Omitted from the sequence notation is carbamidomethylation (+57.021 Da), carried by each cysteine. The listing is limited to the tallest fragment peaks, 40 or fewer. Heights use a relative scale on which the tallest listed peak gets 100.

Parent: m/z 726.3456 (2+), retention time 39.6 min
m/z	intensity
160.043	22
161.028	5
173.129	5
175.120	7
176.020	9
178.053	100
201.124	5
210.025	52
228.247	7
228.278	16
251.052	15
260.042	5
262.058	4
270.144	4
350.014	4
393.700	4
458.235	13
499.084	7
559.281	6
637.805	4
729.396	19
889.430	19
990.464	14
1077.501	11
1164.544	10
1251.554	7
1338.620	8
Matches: {"LSSSSTCGLTGPER": "99%"}
Mods: only the fixed ones | Mass error: +3.1 ppm | Matched intensity: 33% | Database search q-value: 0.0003 | Measured neutral mass: 1450.677 Da | Residues the ladder does not order: G8-L9, G11-E13
Assignments:
a2 173.129
y1 175.120
b2 201.124
b3-H2O 270.144
y4 458.235
y5 559.281
y7 729.396
y8 889.430
y9 990.464
y10 1077.501
y11 1164.544
y12 1251.554
y13 1338.620

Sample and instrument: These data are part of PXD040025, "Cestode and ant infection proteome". The sample was prepared from Temnothorax nylanderi. Protease for the digest: trypsin. Note that the data were acquired on Q Exactive HF with HCD fragmentation.